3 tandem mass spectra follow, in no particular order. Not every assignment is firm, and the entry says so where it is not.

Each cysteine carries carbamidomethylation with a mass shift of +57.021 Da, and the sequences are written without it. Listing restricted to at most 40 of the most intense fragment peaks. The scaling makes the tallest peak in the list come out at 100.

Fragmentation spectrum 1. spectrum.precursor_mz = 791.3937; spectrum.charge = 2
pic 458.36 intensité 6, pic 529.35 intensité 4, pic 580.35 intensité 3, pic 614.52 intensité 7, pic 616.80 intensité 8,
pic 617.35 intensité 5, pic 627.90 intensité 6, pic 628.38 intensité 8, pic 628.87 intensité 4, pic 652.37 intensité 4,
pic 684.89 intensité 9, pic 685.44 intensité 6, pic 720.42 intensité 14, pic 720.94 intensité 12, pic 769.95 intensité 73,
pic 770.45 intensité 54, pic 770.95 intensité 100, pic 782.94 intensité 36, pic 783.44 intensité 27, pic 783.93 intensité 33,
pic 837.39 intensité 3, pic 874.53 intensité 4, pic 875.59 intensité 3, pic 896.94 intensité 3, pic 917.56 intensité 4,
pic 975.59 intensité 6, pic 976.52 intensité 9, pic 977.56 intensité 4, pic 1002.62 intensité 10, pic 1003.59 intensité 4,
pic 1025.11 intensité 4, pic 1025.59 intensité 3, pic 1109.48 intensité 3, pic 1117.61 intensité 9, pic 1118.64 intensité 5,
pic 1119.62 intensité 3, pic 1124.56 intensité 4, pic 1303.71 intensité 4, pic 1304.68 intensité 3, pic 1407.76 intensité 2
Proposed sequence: (carb)-VANHDQEMGVAIVR
Estimated confidence: 85%
Error: -0.0 ppm
Bond coverage: 11 of 13
Precursor neutral mass: 1580.773 Da
Order not shown by the fragments: A11-V13
Annotated peaks:
| m/z | ion |
|---|---|
| 720.42 | y13^2 |
| 1002.62 | y9 |
| 684.89 | y12^2 |
| 1117.61 | y10 |
| 614.52 | y6 |
| 458.36 | y4 |
| 627.90 | y11^2 |
| 1118.64 | y10 isotope |
| 874.53 | y8 |
| 1124.56 | b10 |
| 1003.59 | y9 isotope |
| 580.35 | b5 |
| 837.39 | b7 |
| 1025.59 | b9 |
| 1407.76 | b13 |

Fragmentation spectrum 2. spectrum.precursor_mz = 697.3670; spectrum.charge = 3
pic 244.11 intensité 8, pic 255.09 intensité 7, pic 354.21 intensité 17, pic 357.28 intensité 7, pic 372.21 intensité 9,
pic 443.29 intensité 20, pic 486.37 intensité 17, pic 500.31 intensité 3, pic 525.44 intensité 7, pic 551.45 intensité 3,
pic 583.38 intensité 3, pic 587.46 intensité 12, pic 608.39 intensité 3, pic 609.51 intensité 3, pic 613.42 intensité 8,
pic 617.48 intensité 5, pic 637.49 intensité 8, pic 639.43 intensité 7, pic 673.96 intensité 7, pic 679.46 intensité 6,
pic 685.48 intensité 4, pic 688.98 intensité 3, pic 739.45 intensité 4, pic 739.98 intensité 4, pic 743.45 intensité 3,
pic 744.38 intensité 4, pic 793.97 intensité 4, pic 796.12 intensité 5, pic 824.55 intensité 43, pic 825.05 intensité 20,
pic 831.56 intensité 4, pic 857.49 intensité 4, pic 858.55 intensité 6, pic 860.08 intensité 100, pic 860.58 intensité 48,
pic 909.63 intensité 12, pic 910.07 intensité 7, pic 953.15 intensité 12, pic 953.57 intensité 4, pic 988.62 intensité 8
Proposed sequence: (carb)-AASVAGLMITTEAMITELPK
Estimated confidence: 85%
Error: -0.4 ppm
Bond coverage: 14 of 19
Precursor neutral mass: 2089.079 Da
Order not shown by the fragments: T10-A13, M14-I15, P19-K20
Annotated peaks:
| m/z | ion |
|---|---|
| 860.08 | y16^2 |
| 824.55 | y15^2 |
| 443.29 | b5 |
| 486.37 | y4 |
| 354.21 | b4-18 |
| 953.15 | y18^2 |
| 909.63 | y17^2 |
| 587.46 | y5 |
| 372.21 | b4 |
| 988.62 | y19^2 |
| 244.11 | y2 |
| 613.42 | b7 |
| 255.09 | b3-18 |
| 673.96 | y12^2 |
| 357.28 | y3 |
| 858.55 | b17-18^2 |
| 796.12 | y14^2 |
| 617.48 | y11^2 |
| 857.49 | b9 |
| 744.38 | b8 |
| 831.56 | y7 |
| 739.45 | y13^2 |
| 793.97 | b16-18^2 |
| 500.31 | b6 |
| 743.45 | b15-18^2 |
| 608.39 | y11-18^2 |

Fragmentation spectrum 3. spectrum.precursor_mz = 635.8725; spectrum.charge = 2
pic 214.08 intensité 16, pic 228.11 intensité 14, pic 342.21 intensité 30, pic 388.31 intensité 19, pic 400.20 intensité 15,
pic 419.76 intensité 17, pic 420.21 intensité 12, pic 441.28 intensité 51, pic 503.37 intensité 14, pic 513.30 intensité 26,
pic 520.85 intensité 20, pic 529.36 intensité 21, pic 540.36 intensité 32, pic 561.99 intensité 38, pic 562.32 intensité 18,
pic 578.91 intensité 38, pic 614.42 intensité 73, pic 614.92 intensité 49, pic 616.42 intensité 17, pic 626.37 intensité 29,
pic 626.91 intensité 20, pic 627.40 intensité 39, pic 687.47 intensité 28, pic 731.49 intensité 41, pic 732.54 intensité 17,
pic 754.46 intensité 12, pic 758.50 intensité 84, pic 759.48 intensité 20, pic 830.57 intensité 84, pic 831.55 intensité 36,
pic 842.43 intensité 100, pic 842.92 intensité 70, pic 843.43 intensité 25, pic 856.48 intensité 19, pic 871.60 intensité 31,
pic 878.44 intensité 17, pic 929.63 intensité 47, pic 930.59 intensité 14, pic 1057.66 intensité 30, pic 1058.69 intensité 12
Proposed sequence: (carb)-AVQVVVEDLKK
Estimated confidence: 80%
Precursor neutral mass: 1269.730 Da
Annotated peaks:
| m/z | ion |
|---|---|
| 830.57 | y7 |
| 441.28 | b4 |
| 929.63 | y8 |
| 731.49 | y6 |
| 578.91 | y10^2 |
| 831.55 | y7 isotope |
| 540.36 | b5 |
| 342.21 | b3 |
| 1057.66 | y9 |
| 529.36 | y9^2 |
| 626.91 | precursor-18^2 |
| 388.31 | y3 |
| 732.54 | y6 isotope |
| 214.08 | b2 |
| 930.59 | y8 isotope |
| 503.37 | y4 |
| 1058.69 | y9 isotope |

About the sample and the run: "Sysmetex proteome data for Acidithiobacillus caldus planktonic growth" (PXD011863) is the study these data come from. The sample comes from Acidithiobacillus caldus. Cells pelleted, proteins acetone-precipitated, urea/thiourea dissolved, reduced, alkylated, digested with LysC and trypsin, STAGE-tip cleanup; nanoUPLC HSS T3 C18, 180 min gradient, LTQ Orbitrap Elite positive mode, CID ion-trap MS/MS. Digested with trypsin. MS instrument: LTQ Orbitrap Elite. Fragments were measured at unit resolution, so match them within 0.5 m/z.